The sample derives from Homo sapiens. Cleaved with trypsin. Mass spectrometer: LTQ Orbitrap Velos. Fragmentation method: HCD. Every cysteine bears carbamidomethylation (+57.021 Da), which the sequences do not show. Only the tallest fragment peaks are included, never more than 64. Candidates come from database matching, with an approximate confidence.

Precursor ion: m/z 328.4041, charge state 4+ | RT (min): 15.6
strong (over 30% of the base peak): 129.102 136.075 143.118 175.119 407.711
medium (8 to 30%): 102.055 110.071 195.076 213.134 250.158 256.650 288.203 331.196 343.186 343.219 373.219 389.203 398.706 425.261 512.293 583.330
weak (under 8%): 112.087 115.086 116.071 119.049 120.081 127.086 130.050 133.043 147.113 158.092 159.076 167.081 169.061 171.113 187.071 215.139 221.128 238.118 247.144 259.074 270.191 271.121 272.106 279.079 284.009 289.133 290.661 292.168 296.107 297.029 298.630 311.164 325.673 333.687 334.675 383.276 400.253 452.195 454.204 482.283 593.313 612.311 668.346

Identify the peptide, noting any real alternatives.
{"KCYEM(+15.99)ASHLR": "secure"}

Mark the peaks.
y1 (175.119) | y2 (288.203) | y3 (425.261) | y3++ (213.134) | y4 (512.293) | y4++ (256.650) | y5 (583.330) | y5++ (292.168) | b2 (289.133) | b3 (452.195) | y1-NH3 (158.092) | y2-H2O (270.191) | b2-H2O (271.121) | b2-NH3 (272.106) | Imm-E (102.055) | Imm-H (110.071) | Imm-R-NH3 (112.087) | Imm-C(cam) (133.043) | Imm-Y (136.075)

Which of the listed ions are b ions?
b2 and b3.

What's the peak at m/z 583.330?
It is y5 at m/z 583.330: the last 5 residues (ASHLR), charge 1+.